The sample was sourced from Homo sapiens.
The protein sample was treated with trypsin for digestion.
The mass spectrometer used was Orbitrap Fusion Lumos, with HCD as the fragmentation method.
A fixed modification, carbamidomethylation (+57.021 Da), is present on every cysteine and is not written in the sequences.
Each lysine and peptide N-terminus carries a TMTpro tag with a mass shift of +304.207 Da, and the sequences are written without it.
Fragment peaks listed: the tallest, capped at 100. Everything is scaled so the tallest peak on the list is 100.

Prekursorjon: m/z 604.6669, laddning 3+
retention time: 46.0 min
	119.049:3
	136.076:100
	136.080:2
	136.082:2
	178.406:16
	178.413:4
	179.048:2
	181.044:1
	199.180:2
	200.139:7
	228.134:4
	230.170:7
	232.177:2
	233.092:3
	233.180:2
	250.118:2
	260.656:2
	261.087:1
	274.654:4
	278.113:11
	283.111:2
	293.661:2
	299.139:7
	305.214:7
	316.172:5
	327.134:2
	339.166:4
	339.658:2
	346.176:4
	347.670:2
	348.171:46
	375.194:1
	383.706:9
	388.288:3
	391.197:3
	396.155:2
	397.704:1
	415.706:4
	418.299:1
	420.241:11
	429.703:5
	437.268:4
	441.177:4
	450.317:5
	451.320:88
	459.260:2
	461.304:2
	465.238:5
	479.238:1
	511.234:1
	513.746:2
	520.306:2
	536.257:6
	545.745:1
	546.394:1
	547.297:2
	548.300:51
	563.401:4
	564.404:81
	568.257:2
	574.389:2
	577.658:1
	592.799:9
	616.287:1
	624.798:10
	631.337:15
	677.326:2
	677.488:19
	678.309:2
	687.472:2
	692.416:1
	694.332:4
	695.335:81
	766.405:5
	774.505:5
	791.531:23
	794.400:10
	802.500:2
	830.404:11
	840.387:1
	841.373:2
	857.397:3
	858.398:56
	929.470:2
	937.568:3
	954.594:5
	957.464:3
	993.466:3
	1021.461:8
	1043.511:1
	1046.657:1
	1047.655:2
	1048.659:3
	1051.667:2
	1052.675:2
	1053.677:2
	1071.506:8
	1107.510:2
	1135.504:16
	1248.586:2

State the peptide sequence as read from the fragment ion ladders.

Precursor record: m/z 604.6669 | charge 3+ | neutral mass 1810.979 Da.

The y series goes from the C-terminus, and its starting value is water plus a proton (19.018):
y1 451.320: +432.302 = K(+304.21)
y2 564.404: +113.084 = L/I
y3 677.488: +113.084 = L/I
y4 791.531: +114.043 = N
y5 954.594: +163.063 = Y
Last y ion to MH+: 857.39 = an unresolved gap

Reading the b ions from the N-terminus, with a proton (1.007) as the start:
b1 420.241: +419.234 = D with the terminal +304.21
b2 548.300: +128.059 = Q
b3 695.335: +147.035 = M(+15.99)
b4 858.398: +163.063 = Y
b5 1021.461: +163.063 = Y
b6 1135.504: +114.043 = N
b7 1248.586: +113.082 = L/I
Taking water and the last b ion from MH+ leaves 545.39 = maybe K(+304.21) + L/I; order not shown

Answer: the peptide is DQM[Oxidation]YYNLLK, with calculated mass 1810.978 Da. The ladders do not distinguish L from I.

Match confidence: 0.99
Ions assigned: [(136.076, "Imm-Y"), (200.139, "internal NL-CO"), (228.134, "internal NL"), (250.118, "internal YN-CO"), (278.113, "internal YN"), (299.139, "internal YY-CO"), (305.214, "cleaved tag"), (327.134, "internal YY"), (391.197, "internal YNL"), (420.241, "b1"), (441.177, "internal YYN"), (451.320, "y1"), (520.306, "a2"), (546.394, "y2-H2O"), (548.300, "b2"), (564.404, "y2"), (631.337, "b3-CH4SO"), (677.326, "b3-H2O"), (677.488, "y3"), (678.309, "b3-NH3"), (695.335, "b3"), (774.505, "y4-NH3"), (791.531, "y4"), (794.400, "b4-CH4SO"), (830.404, "a4"), (840.387, "b4-H2O"), (841.373, "b4-NH3"), (858.398, "b4"), (937.568, "y5-NH3"), (954.594, "y5"), (957.464, "b5-CH4SO"), (993.466, "a5"), (1021.461, "b5"), (1071.506, "b6-CH4SO"), (1107.510, "a6"), (1135.504, "b6"), (1248.586, "b7")]